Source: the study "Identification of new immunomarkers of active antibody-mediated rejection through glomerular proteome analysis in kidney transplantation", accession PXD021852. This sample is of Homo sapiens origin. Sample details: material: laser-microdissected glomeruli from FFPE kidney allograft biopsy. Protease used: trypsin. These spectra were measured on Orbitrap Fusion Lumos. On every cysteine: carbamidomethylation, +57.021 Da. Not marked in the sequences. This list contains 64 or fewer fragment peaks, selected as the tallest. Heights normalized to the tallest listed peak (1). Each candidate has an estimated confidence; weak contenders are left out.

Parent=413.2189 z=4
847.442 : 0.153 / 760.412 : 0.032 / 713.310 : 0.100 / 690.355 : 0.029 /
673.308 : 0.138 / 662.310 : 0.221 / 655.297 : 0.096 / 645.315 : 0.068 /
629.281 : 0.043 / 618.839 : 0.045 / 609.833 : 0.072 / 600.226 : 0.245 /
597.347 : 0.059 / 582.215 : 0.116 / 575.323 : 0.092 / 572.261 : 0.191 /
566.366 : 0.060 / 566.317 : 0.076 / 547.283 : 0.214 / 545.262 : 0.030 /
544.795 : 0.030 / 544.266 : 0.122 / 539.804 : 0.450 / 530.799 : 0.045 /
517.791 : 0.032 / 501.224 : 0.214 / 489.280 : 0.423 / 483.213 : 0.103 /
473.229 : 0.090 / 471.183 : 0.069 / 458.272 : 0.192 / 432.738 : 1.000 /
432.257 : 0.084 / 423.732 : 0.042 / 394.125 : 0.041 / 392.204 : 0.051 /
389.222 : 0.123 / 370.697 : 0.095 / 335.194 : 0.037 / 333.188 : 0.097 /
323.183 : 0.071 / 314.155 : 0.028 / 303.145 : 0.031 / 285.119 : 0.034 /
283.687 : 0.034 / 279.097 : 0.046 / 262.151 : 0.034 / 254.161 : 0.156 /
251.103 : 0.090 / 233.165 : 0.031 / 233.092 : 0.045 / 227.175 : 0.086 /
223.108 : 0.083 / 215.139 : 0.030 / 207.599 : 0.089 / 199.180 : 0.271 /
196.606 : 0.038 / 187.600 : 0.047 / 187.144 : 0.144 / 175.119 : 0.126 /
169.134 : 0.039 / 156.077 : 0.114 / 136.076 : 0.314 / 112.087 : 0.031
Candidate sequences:
  RPCSATISYRPVSR - 0.99
Formula: C69H116N24O21S
Mass error: -0.2 ppm
Explained intensity: 67%
Bonds covered: 10 of 13
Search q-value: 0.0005
Protein's organism: Homo sapiens
Precursor neutral mass: 1648.846 Da
Order taken from the database: R1-P2, Y9-R10, P11-V12
Ion assignments:
432.738 y7++
539.804 y9++
489.280 y8++
136.076 immonium Y
501.224 b4
458.272 y4
572.261 b5
254.161 b2
847.442 y7-NH3
187.144 int(TI-CO)
673.308 b6
175.119 y1
389.222 y6++
544.266 a5
483.213 b4-H2O
655.297 b6-H2O
575.323 y10++
251.103 int(SY)
473.229 a4
207.599 b3++
223.108 int(SY-CO)
566.317 y10-H2O++
609.833 y11-H2O++
645.315 a6
597.347 y5-NH3
618.839 y11++
530.799 y9-H2O++
233.092 int(SY-H2O)
423.732 y7-H2O++
262.151 y2
760.412 y6-NH3
112.087 immonium R-NH3
215.139 int(TI)